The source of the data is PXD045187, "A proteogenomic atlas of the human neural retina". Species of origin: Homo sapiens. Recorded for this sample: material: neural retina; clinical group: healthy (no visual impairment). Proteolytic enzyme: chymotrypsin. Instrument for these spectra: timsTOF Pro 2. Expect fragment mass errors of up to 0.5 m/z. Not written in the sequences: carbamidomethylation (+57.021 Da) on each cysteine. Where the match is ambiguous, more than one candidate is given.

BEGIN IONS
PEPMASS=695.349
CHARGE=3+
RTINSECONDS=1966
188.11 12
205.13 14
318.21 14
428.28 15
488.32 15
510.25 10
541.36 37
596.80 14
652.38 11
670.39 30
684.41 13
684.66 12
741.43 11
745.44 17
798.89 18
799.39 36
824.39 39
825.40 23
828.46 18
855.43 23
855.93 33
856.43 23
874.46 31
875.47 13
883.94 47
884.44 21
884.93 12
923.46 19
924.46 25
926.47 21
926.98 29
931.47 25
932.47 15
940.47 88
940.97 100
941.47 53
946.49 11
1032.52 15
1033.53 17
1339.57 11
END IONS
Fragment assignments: 205.13 is y1 | 318.21 is y2 | 488.32 is y4 | 745.44 is y6 | 874.46 is y7 | 1032.52 is y9 | 824.39 is b8 | 923.46 is b9 | 1339.57 is b13 | 670.39 is b13(2+) | 798.89 is b15(2+) | 855.43 is b16(2+) | 883.94 is b17(2+) | 940.97 is b18(2+) | 188.11 is y1-17 | 856.43 is y7-18 | 596.80 is b12-18(2+) | 931.47 is b18-18(2+) | 825.40 is b8 isotope | 875.47 is y7 isotope
Peptide candidates: {"NIIHGSDSVESAEKEIGLW": "99%"}
Chemical formula: C91H142N24O32
Calculated monoisotopic mass: 2083.0222 Da
Explained intensity: 51%
Bond coverage: 9 of 18
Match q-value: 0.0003
Source protein: Nucleoside diphosphate kinase A (NME1, P15531)
Protein's organism: Homo sapiens
Neutral mass: 2083.025 Da
Specificity: one end was not made by the enzyme
Residues the ladder does not order: N1-S8, S11-A12, K14-E15